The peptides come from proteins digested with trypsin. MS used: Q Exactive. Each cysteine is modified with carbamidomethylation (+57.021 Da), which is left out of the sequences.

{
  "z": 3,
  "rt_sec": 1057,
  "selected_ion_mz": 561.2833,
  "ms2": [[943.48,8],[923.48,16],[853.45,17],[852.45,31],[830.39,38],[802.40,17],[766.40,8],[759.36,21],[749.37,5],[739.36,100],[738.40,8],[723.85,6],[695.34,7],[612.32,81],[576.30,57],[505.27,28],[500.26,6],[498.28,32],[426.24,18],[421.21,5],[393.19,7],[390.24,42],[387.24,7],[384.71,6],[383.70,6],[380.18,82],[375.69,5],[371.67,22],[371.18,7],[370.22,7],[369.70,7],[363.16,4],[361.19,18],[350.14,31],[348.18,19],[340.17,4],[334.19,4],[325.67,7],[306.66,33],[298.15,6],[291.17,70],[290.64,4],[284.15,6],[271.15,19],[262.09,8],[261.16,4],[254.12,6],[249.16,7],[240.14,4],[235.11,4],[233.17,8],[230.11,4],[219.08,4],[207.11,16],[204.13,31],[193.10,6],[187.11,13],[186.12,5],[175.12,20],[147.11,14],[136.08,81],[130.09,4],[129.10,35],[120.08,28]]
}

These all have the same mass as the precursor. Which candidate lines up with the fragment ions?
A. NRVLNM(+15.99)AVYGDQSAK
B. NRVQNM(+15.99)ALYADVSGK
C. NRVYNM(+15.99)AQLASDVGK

The answer is B, NRVQNM(+15.99)ALYADVSGK. In terms of matched b and y ions, the counts are 3 for A, 18 for B and 6 for C.

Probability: 99%
Assignments: [(129.10, "y(1)-H2O"), (130.09, "y(1)-NH3"), (136.08, "imm(Y)"), (147.11, "y(1)"), (186.12, "y(2)-H2O"), (187.11, "y(2)-NH3"), (204.13, "y(2)"), (207.11, "int. YA-CO"), (219.08, "int. M(+15.99)A"), (235.11, "int. YA"), (254.12, "b(2)-NH3"), (262.09, "int. NM(+15.99)"), (271.15, "b(2)"), (291.17, "y(3)"), (298.15, "b(5)-NH3++"), (306.66, "b(5)++"), (350.14, "int. YAD"), (370.22, "b(3)"), (371.18, "b(6)-H2O++"), (371.67, "b(6)-NH3++"), (380.18, "b(6)++"), (390.24, "y(4)"), (498.28, "b(4)"), (505.27, "y(5)"), (576.30, "y(6)"), (612.32, "b(5)"), (739.36, "y(7)"), (759.36, "b(6)"), (766.40, "b(7)-CH4SO"), (802.40, "a(7)"), (830.39, "b(7)"), (852.45, "y(8)"), (923.48, "y(9)"), (943.48, "b(8)")]